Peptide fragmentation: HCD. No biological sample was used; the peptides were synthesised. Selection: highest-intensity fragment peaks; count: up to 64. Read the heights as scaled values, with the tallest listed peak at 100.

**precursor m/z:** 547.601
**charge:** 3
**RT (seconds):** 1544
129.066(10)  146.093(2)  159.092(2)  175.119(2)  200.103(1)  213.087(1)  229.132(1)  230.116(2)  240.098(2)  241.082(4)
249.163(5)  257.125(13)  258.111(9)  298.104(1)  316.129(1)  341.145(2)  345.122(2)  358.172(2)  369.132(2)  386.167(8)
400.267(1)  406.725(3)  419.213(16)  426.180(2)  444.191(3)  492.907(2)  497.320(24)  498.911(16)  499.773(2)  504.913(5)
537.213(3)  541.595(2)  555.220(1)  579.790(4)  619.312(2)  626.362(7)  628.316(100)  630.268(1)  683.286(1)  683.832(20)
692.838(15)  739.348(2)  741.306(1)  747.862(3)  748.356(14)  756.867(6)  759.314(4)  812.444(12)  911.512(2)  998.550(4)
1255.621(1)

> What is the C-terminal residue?
Arginine (R).

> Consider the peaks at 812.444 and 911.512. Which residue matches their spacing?
It works out to 99.068, which fits valine (V) (residue mass 99.068).

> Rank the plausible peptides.
GAQEPC(cam)SVWEPPKR
Assignment confidence: 0.99

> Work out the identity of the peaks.
628.316 -> y10++, 497.320 -> y4, 683.832 -> y11-H2O++, 692.838 -> y11++, 748.356 -> y12-NH3++, 257.125 -> b3, 812.444 -> y6, 129.066 -> b2, 386.167 -> b4, 626.362 -> y5, 756.867 -> y12++, 249.163 -> y4++, 504.913 -> y12+++, 579.790 -> y9++, 998.550 -> y8, 759.314 -> internal-PC(cam)SVWE, 747.862 -> y12-H2O++, 444.191 -> internal-PC(cam)SV, 406.725 -> y6++, 619.312 -> y10-H2O++, 541.595 -> precursor-H2O+++, 499.773 -> y8++, 175.119 -> y1, 358.172 -> a4, 911.512 -> y7, 345.122 -> internal-PC(cam)S, 159.092 -> W immonium, 240.098 -> b3-NH3, 200.103 -> internal-AQ, 400.267 -> y3, 229.132 -> a3, 630.268 -> internal-PC(cam)SVW, 1255.621 -> y10, 316.129 -> internal-WE